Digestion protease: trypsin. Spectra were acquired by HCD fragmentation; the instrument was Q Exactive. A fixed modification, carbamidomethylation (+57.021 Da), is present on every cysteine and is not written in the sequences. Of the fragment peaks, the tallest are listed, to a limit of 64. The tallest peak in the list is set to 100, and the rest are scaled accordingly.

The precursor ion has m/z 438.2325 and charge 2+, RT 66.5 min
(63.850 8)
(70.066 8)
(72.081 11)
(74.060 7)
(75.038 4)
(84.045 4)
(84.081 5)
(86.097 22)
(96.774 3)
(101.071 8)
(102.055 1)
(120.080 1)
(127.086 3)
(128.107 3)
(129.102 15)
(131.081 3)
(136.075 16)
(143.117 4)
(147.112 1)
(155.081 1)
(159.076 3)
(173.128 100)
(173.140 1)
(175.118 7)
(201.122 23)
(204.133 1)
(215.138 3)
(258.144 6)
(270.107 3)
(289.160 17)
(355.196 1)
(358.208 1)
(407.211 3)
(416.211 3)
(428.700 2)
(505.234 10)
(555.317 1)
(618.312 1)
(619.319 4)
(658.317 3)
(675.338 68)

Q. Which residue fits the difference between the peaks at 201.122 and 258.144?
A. Here the gap is 57.022, a match for glycine (G) with its residue mass of 57.021.

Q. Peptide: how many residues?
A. Residue count: 8.

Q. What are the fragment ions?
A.
- y1 +R, 175.118
- y2 +N, 289.160
- y4 +TD, 505.234
- y5 +L, 618.312
- y6 +G, 675.338
- b2 +TV, 201.122
- b3 +G, 258.144
- y6-NH3, 658.317
- a1, 74.060
- a2, 173.128
- internal LT, 215.138
- imm(V), 72.081
- imm(L/I), 86.097

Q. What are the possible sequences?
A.
1. TVGLTDNR (confidence 99%)

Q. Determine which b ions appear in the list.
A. b2 and b3.

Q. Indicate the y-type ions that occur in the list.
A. y1, y2, y4, y5 and y6.

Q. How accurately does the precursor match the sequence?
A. The deviation from the calculated m/z of 438.2327 is -0.5 ppm.

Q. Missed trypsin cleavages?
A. There are none.